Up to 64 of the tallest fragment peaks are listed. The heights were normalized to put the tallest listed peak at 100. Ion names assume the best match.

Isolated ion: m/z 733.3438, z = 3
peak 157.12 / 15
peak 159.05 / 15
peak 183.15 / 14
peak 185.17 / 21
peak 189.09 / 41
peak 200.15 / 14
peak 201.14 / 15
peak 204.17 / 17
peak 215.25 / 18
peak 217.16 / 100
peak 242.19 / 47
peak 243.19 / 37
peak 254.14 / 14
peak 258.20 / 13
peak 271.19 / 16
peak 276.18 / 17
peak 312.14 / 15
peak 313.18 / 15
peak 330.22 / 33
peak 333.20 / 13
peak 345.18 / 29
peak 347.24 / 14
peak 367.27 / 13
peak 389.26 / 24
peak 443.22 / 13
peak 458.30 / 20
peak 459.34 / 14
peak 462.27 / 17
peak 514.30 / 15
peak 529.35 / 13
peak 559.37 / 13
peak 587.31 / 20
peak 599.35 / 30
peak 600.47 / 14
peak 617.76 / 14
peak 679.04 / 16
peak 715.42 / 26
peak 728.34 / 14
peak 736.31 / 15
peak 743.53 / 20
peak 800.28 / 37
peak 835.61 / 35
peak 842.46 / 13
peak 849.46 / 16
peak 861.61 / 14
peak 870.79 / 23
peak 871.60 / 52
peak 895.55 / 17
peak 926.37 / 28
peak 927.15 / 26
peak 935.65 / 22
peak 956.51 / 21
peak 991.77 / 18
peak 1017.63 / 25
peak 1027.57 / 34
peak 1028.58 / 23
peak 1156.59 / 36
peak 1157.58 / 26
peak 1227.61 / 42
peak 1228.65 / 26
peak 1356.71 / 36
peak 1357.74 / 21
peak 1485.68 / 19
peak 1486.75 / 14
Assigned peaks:
y2 +GK	204.17
y3 +E	333.20
y4 +E	462.27
y5 +H	599.35
y6 +E	728.34
y8 +S(+27.99)L	956.51
y9 +A	1027.57
y9²⁺	514.30
y10 +E	1156.59
y11 +A	1227.61
y12 +E	1356.71
y12²⁺	679.04
y13 +E	1485.68
y13²⁺	743.53
y15²⁺ +AL	835.61
y18²⁺ +LQA	991.77
b2 +SE	217.16
b3 +L	330.22
b4 +Q	458.30
b5 +A	529.35
b8 +ALE	842.46
b3-H2O	312.14
b19-H2O²⁺	1017.63
a2	189.09
y14²⁺ or b15²⁺	800.28
y5 isotope	600.47
y9 isotope	1028.58
y10 isotope	1157.58
y11 isotope	1228.65
y13 isotope	1486.75
Peptide: SELQAALEEAEAS(+27.99)LEHEEGK [85%] or none of these [15%]
Mods: formylation on S13; Theoretical neutral mass: 2197.0023 Da; Bonds covered: 15 of 19; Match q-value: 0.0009; Source protein: Myosin-1 (MYH1, P12882); Protein positions: 1542-1561; Measured neutral mass: 2197.010 Da; Order not shown by the fragments: S1-E2, A6-L7, S13-L14, G19-K20

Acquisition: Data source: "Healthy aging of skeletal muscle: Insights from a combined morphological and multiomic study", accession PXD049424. Sample source (organism): Homo sapiens. Experimental condition: material: skeletal muscle biopsy; clinical group: healthy (no neuromuscular disorder); extract: whole tissue protein lysate, tryptic digest. Proteins were proteolysed with trypsin. MS instrument: Orbitrap Fusion Lumos | fragmentation: HCD. Fragment m/z values are accurate only to about 0.5.